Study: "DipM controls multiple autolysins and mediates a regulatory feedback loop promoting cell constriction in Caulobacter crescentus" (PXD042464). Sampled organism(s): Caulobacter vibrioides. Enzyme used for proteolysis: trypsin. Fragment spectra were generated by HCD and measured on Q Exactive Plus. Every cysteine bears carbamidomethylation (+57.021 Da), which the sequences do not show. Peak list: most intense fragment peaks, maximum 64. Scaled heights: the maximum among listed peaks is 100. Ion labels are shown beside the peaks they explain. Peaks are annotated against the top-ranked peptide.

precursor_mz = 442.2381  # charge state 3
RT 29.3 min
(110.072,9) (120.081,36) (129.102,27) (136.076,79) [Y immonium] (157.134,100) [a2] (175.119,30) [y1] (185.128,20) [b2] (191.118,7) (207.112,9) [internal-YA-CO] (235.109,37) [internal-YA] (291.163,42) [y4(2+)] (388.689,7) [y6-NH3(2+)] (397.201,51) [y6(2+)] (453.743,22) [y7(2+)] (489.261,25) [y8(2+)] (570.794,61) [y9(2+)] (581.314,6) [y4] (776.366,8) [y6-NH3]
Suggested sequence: AIYALPDSYRR (99%)
Molecular formula: C60H93N17O17; Calculated monoisotopic mass: 1323.6935 Da; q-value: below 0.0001; Protein: Zinc metallohydrolase, glyoxalase II family (CCNA_00399, A0A0H3C3I8); Taxon: Caulobacter vibrioides; Order not shown by the fragments: A1-I2, P6-D7, S8-R10